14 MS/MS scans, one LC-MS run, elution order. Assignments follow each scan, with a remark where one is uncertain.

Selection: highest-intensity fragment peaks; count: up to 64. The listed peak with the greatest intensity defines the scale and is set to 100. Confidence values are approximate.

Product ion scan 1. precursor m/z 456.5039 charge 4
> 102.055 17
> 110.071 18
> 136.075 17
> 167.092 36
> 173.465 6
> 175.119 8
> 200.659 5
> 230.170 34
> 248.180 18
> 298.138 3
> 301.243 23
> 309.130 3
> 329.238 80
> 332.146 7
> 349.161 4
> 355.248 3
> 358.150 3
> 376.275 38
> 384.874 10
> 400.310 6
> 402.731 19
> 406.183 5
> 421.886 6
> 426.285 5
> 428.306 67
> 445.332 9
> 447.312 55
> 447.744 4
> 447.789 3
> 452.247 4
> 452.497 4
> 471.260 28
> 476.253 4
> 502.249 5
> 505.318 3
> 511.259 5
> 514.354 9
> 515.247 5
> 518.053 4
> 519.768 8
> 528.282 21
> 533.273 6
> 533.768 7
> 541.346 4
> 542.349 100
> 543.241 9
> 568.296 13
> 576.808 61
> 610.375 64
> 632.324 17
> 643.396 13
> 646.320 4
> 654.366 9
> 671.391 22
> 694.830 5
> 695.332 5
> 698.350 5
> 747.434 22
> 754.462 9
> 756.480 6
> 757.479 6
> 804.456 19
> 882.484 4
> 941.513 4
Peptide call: [TMT6plex]-VVNEPNHH[Carbamidomethyl]YAK[TMT6plex]
How sure: 0.70
Other contenders: [TMT6plex]-VVNEPNH[Carbamidomethyl]HYAK[TMT6plex], probability 0.05
The peaks do not settle the modification site.
Assigned peaks (best match): 102.055: imm(E), 110.071: imm(H), 136.075: imm(Y), 230.170: tag ion, 301.243: a1, 329.238: b1, 332.146: int(HH[Carbamidomethyl]), 349.161: int(PNH), 358.150: int(H[Carbamidomethyl]Y), 376.275: y1, 384.874: y7^3, 400.310: a2, 402.731: y4^2, 428.306: b2, 447.312: y2, 452.247: precursor-17^4, 452.497: precursor-17^4 isotope, 471.260: y5^2, 514.354: a3, 519.768: y6-17^2, 528.282: y6^2, 542.349: b3, 543.241: int(PNHH[Carbamidomethyl]), 568.296: y7-17^2, 576.808: y7^2, 610.375: y3, 632.324: y8-18^2, 643.396: a4, 654.366: b4-17, 671.391: b4, 698.350: y9^2, 804.456: y4, 882.484: b6, 941.513: y5

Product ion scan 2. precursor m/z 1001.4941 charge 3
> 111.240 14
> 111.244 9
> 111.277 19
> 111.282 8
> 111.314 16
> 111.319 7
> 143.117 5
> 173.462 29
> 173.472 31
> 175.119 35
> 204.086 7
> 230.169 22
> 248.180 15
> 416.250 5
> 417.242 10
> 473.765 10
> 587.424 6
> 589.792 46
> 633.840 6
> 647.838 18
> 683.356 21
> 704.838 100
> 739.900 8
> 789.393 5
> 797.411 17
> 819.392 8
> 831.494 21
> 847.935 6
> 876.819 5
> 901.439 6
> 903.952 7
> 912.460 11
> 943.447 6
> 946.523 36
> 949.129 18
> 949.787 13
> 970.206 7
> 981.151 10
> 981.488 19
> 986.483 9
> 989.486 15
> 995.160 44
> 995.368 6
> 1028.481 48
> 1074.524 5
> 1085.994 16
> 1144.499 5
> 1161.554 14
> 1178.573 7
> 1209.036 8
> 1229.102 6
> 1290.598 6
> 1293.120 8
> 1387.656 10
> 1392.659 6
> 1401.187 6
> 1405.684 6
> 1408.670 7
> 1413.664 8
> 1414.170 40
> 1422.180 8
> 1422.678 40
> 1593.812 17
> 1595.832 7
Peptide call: [TMT6plex]-K[TMT6plex]EDDGSGFALDTEPYSREEIER via the M+1 peak
How sure: 0.99
Calculated monoisotopic mass: 3000.4718 Da
Bond coverage: 11 of 21
Assigned peaks: 175.119: y1, 230.169: tag ion, 416.250: b3^2, 417.242: y3, 473.765: b4^2, 587.424: b1, 589.792: y9^2, 647.838: b8^2, 683.356: b9^2, 704.838: y11^2, 739.900: b10^2, 797.411: b11^2, 831.494: b3, 847.935: b12^2, 901.439: y7-17, 912.460: b13^2, 946.523: b4, 995.160: precursor-18^3, 1028.481: y18^2, 1085.994: y19^2, 1161.554: y9-17, 1178.573: y9, 1290.598: y10-17, 1293.120: b19^2, 1405.684: b21-17^2, 1408.670: y11, 1414.170: b21^2, 1593.812: b11

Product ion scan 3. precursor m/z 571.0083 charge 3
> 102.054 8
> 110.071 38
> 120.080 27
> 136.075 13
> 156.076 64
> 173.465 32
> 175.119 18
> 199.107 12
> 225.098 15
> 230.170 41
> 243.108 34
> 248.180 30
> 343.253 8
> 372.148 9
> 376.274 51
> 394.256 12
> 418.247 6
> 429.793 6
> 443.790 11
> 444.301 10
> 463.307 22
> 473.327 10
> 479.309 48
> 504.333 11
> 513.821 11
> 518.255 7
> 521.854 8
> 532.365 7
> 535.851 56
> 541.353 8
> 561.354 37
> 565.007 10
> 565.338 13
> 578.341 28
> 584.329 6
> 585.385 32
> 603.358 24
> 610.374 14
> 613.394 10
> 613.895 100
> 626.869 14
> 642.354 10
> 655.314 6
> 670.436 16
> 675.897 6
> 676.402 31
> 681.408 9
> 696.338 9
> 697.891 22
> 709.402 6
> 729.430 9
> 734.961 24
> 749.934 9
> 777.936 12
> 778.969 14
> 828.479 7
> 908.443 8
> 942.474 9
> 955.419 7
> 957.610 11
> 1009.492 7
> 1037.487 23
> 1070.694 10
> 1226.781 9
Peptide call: [TMT6plex]-K[TMT6plex]AEVAIVGIESH
How sure: 0.99
Calculated monoisotopic mass: 1710.0082 Da
Bond coverage: 9 of 11
Termini: one end was not made by the enzyme
Assigned peaks: 102.054: imm(E), 110.071: imm(H), 156.076: y1, 225.098: y2-18, 230.170: tag ion, 243.108: y2, 372.148: y3, 394.256: b3^2, 443.790: b4^2, 479.309: b5^2, 535.851: b6^2, 565.007: precursor-18^3, 565.338: precursor-17^3, 585.385: b7^2, 613.895: b8^2, 670.436: b9^2, 734.961: b10^2, 957.610: b5, 1070.694: b6, 1226.781: b8

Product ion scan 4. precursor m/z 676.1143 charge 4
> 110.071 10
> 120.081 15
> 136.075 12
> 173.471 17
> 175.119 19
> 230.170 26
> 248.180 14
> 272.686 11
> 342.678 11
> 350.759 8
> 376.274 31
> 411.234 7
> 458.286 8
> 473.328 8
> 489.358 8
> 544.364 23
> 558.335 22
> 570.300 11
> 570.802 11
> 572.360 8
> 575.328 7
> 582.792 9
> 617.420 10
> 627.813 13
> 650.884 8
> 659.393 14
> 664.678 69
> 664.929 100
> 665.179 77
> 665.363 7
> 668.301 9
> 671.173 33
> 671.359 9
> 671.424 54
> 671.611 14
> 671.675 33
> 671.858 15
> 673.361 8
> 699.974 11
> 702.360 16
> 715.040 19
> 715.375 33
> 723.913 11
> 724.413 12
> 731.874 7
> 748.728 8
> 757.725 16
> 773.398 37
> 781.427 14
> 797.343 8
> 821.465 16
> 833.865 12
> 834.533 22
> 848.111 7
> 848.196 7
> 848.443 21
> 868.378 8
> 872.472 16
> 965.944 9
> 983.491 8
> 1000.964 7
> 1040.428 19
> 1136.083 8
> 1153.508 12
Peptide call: [TMT6plex]-K[TMT6plex]LATSTQEEDRYFDQIAAR via the M+1 peak
How sure: 0.99
Calculated monoisotopic mass: 2699.4284 Da
Bond coverage: 9 of 18
Assigned peaks: 120.081: imm(F), 136.075: imm(Y), 175.119: y1, 230.170: tag ion, 350.759: b2^2, 558.335: y5, 570.300: y9^2, 570.802: y9^2 isotope, 627.813: y10^2, 650.884: b8-17^2, 659.393: b8^2, 671.359: precursor-18^4, 671.611: precursor-17^4, 671.858: precursor-17^4 isotope, 673.361: y6, 715.040: b14^3, 715.375: b14^3 isotope, 723.913: b9^2, 724.413: b9^2 isotope, 757.725: b15^3, 781.427: b10^2, 983.491: y8, 1000.964: y17^2, 1136.083: b15^2

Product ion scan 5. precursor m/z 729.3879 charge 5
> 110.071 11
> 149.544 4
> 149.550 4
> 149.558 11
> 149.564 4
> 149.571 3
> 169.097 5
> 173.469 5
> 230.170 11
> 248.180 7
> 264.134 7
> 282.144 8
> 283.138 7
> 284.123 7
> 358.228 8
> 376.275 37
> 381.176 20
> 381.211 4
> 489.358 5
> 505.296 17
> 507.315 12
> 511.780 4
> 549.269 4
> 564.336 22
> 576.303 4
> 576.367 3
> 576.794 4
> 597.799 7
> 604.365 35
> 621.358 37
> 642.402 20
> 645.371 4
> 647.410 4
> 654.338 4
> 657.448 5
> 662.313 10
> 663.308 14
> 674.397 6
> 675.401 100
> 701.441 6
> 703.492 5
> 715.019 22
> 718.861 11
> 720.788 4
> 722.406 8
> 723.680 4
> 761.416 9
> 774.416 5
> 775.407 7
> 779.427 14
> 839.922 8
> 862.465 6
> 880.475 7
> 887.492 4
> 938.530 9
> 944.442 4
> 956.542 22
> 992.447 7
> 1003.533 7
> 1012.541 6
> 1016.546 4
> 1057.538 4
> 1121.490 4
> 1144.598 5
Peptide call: [TMT6plex]-QFVAPPSPPADPANPPVTHIEIEQTGTGGMK[TMT6plex] via the M+1 peak
How sure: 0.85
Calculated monoisotopic mass: 3640.8965 Da
Bond coverage: 13 of 30
Assigned peaks: 110.071: imm(H), 169.097: int(AP), 230.170: tag ion, 264.134: int(PPS-18), 282.144: int(PPS), 283.138: int(PAN), 284.123: int(PAD), 358.228: b1, 376.275: y1, 381.176: int(PPAD), 381.211: y6-18^2, 505.296: b2, 507.315: y2, 549.269: int(PPADPA), 564.336: y3, 576.367: a3, 604.365: b3, 621.358: y4, 645.371: int(PPVTHI), 647.410: a4, 675.401: b4, 722.406: y5, 761.416: y6-18, 779.427: y6, 862.465: y7-18, 880.475: y7, 938.530: b7-18, 956.542: b7, 1003.533: y17-18^2, 1012.541: y17^2, 1144.598: y20-18^2

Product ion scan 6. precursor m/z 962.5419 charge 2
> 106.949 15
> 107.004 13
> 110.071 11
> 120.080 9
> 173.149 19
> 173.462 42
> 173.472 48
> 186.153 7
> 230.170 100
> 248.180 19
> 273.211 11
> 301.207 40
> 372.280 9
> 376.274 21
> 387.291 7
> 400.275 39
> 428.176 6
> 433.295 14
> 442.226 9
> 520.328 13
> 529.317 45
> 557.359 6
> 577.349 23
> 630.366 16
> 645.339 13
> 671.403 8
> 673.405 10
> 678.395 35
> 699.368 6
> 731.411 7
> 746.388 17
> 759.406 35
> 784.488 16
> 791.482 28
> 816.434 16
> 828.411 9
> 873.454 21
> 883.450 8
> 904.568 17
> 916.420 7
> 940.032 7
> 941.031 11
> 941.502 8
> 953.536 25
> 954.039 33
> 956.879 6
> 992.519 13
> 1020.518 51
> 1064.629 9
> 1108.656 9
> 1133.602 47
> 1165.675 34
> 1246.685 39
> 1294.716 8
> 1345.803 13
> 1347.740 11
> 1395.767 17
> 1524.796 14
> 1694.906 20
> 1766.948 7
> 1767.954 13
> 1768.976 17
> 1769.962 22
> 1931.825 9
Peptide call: unassigned

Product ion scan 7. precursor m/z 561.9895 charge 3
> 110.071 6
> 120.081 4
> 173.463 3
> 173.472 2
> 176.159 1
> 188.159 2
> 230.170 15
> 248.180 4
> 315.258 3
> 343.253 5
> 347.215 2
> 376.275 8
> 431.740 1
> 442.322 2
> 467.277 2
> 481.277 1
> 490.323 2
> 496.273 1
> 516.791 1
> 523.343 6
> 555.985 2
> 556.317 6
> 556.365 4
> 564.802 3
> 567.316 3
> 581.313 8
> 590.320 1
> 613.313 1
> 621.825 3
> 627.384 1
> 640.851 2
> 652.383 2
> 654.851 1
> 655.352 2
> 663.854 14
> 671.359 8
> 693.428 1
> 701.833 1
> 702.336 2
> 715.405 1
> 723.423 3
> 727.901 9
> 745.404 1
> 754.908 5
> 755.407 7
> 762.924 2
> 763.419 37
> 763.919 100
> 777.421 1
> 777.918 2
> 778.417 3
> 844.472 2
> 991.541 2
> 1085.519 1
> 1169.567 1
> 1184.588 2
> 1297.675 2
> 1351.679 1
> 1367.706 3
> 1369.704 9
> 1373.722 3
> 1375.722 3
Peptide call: unidentified

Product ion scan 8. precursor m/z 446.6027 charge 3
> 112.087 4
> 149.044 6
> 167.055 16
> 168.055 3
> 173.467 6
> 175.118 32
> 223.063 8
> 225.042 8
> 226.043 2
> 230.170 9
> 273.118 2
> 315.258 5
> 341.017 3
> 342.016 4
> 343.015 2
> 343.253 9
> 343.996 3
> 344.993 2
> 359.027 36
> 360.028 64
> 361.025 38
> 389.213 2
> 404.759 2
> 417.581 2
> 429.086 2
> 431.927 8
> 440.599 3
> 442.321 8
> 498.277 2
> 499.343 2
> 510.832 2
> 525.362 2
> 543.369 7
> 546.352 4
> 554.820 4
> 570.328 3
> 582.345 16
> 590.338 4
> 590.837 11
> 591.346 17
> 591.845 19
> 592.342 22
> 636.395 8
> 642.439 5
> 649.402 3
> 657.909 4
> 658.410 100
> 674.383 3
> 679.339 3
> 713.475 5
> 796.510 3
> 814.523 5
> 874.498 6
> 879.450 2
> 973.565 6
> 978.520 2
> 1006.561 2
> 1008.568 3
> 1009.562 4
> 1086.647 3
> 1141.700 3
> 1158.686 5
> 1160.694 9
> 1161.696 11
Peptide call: [TMT6plex]-LVTVATLVDR and a sodium ion in place of a proton (+21.982 Da), position not fixed by the fragments
How sure: 0.90
Assigned peaks: 112.087: imm(R-17), 175.118: y1, 230.170: tag ion, 315.258: a1, 343.253: b1, 389.213: y7-18^2, 440.599: precursor-18^3, 442.321: b2, 498.277: y9^2, 525.362: b3-18, 543.369: b3, 642.439: b4, 679.339: y6-17, 713.475: b5, 796.510: b6-18, 814.523: b6, 879.450: y8-17, 978.520: y9-17

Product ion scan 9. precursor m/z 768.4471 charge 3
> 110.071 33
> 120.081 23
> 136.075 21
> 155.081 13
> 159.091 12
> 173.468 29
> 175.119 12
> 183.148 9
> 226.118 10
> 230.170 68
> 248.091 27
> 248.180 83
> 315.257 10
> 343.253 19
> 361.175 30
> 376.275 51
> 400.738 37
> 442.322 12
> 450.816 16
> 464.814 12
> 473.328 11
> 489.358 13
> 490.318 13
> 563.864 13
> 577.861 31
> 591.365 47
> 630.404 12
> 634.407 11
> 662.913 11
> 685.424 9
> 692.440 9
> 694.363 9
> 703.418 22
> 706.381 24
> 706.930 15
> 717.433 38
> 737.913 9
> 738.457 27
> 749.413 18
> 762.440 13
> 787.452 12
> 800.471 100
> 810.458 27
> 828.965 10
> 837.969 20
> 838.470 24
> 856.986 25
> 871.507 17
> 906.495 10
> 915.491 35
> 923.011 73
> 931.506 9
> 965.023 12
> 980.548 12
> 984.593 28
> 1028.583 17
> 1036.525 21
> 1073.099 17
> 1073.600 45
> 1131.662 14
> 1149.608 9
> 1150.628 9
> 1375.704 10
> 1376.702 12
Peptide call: [TMT6plex]-ISSLSPGLFQGSVPPTEK[TMT6plex] via the M+1 peak
How sure: 0.90
Calculated monoisotopic mass: 2301.2986 Da
Bond coverage: 9 of 17
Assigned peaks: 120.081: imm(F), 230.170: tag ion, 315.257: a1, 343.253: b1, 376.275: y1, 400.738: y5^2, 630.404: b4, 703.418: y4, 717.433: b5, 800.471: y5, 871.507: b7, 984.593: b8, 1131.662: b9

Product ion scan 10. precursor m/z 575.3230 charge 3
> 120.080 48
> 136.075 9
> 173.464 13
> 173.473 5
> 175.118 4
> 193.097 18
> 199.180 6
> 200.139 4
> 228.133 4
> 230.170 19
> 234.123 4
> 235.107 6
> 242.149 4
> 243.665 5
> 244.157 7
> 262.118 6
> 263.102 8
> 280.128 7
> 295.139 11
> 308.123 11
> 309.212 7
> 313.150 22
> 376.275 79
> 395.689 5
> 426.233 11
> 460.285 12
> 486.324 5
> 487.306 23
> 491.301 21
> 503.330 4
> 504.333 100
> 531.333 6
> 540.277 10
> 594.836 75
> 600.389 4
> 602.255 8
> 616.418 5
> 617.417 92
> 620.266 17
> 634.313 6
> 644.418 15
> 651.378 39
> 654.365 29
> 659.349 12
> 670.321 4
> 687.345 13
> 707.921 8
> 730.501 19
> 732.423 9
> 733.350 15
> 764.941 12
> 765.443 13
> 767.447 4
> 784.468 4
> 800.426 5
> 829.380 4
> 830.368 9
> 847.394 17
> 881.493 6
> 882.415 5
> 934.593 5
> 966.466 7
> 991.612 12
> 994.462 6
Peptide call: [TMT6plex]-TLSLPVTFETAASR via the M+2 peak
How sure: 0.25
Assigned peaks: 120.080: imm(F), 175.118: y1, 230.170: tag ion, 531.333: b3, 616.418: a4, 617.417: a4 isotope, 634.313: y6, 644.418: b4

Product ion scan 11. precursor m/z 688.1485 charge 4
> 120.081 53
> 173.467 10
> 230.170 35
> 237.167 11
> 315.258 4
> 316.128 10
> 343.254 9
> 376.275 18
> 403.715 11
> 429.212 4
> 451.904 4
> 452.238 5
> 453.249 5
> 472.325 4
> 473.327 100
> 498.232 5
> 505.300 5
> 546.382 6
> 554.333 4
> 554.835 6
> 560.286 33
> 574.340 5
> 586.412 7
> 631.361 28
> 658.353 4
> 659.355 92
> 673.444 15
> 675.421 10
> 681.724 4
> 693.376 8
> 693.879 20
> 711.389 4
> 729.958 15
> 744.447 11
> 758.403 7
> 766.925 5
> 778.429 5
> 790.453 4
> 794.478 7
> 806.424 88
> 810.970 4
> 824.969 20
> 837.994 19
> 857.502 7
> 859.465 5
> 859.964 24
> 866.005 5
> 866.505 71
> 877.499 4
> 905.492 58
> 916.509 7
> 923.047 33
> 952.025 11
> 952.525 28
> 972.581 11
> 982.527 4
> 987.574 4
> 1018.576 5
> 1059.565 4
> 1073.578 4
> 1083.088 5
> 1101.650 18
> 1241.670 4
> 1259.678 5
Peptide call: [TMT6plex]-ESNVFVIGSEK[TMT6plex]PW[Dioxidation]ISLPK[TMT6plex]
How sure: 0.85
Calculated monoisotopic mass: 2748.5671 Da
Bond coverage: 14 of 17
Assigned peaks: 120.081: imm(F), 230.170: tag ion, 237.167: y2^2, 316.128: int(PW[Dioxidation]), 376.275: y1, 429.212: int(PW[Dioxidation]I), 473.327: y2, 560.286: b3, 574.340: int(SEK[TMT6plex]), 586.412: y3, 631.361: a4, 659.355: b4, 673.444: y4, 729.958: y8^2, 778.429: a5, 794.478: y9^2, 806.424: b5, 824.969: b11^2, 837.994: y10^2, 857.502: y11-18^2, 866.505: y11^2, 877.499: a6, 905.492: b6, 923.047: y12^2, 972.581: y13^2, 982.527: b13^2, 987.574: y6-17, 1018.576: b7, 1073.578: b15-18^2, 1101.650: y7

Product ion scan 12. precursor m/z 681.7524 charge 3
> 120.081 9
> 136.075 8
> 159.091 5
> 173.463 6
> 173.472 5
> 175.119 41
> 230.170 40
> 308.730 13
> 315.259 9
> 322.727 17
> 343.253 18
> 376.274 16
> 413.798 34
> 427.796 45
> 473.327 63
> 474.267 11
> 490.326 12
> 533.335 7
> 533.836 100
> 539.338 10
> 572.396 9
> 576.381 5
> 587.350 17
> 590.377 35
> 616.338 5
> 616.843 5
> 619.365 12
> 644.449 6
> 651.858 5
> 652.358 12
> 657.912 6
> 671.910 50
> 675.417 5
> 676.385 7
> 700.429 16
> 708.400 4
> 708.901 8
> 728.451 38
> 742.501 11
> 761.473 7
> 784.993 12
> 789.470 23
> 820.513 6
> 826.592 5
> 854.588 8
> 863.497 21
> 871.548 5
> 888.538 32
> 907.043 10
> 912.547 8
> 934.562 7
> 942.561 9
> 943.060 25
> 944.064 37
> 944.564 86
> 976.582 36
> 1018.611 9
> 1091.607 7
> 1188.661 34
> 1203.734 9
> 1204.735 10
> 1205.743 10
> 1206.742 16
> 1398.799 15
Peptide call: [TMT6plex]-GK[TMT6plex]PLPDIYLIALDR via the M+1 peak
How sure: 0.99
Calculated monoisotopic mass: 2041.2341 Da
Bond coverage: 10 of 13
Assigned peaks: 136.075: imm(Y), 175.119: y1, 230.170: tag ion, 322.727: b2^2, 427.796: b4^2, 474.267: y4, 533.836: b6^2, 587.350: y5, 590.377: b7^2, 644.449: b2, 671.910: b8^2, 675.417: precursor-18^3, 700.429: y6, 728.451: b9^2, 784.993: b10^2, 820.513: b11^2, 826.592: a4, 854.588: b4, 863.497: y7, 934.562: b13^2, 976.582: y8, 1091.607: y9, 1188.661: y10, 1398.799: y12

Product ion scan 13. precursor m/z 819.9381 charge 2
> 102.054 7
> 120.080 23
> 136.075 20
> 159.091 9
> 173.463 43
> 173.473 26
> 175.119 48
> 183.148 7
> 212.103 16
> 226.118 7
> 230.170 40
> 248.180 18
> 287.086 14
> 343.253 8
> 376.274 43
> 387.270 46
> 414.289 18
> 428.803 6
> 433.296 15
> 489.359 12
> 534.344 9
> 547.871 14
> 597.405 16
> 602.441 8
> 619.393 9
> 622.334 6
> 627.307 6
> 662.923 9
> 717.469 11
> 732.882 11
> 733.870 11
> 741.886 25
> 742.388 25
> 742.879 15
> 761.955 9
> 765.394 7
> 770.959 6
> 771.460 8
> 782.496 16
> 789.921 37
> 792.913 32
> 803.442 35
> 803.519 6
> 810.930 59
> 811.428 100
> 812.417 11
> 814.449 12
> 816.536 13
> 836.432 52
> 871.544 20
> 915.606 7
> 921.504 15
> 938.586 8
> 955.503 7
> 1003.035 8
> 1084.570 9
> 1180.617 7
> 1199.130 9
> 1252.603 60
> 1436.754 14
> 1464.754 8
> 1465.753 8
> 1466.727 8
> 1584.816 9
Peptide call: [TMT6plex]-LGAEVDGIMDLVR, carrying a sodium ion in place of a proton (+21.982 Da) at an undetermined site
How sure: 0.35
Assigned peaks: 175.119: y1, 230.170: tag ion, 343.253: b1, 387.270: y3, 622.334: b4, 803.442: y7, 810.930: precursor-18^2, 811.428: precursor-17^2, 836.432: b6, 1252.603: b10, 1436.754: a12, 1464.754: b12, 1465.753: b12 isotope

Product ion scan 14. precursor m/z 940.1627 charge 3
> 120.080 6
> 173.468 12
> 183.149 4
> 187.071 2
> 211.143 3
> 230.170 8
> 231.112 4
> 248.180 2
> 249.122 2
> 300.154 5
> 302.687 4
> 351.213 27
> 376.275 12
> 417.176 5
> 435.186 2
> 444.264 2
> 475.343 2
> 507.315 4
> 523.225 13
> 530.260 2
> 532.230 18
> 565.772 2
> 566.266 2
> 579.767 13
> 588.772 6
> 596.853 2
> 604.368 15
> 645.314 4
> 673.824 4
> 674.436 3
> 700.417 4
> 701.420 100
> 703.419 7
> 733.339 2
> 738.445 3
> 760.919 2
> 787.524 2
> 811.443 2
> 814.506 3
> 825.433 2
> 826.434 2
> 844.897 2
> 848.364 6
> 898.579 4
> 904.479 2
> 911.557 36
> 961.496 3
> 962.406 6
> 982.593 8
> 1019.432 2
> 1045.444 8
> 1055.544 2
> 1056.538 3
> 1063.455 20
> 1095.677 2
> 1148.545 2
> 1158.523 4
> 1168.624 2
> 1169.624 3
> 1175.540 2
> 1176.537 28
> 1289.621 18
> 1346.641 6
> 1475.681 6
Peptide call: [TMT6plex]-VN[Deamidated]C[Carbamidomethyl]EDNTLLGEFTLAPIPPMK[TMT6plex]
How sure: 0.95
Calculated monoisotopic mass: 2817.4698 Da
Bond coverage: 17 of 20
Assigned peaks: 120.080: imm(F), 183.149: int(PI-28), 187.071: int(GE), 211.143: int(PI), 230.170: tag ion, 231.112: int(FT-18), 249.122: int(FT), 300.154: int(LGE), 302.687: y3^2, 351.213: y4^2, 376.275: y1, 435.186: int(GEFT), 444.264: b2, 507.315: y2, 604.368: y3, 701.420: y4, 733.339: b4, 814.506: y5, 848.364: b5, 911.557: y6, 962.406: b6, 982.593: y7, 1045.444: b7-18, 1063.455: b7, 1095.677: y8, 1148.545: a8, 1158.523: b8-18, 1176.537: b8, 1289.621: b9, 1346.641: b10, 1475.681: b11

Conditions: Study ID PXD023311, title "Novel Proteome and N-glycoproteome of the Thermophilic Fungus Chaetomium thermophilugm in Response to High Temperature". Biological source: Thermochaetoides thermophila. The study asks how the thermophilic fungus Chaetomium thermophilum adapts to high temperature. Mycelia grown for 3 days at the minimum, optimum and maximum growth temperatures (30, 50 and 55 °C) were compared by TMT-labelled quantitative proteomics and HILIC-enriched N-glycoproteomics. Sample details: strain: CGMCC 3.17990; material: mycelium; medium: CCM medium; time: 3 days growth; temperature: 30, 50 and 55 °C mixed in one TMT set; fraction: 1. Protein digestion was performed with trypsin. Instrument = Q Exactive Plus; fragmentation = HCD.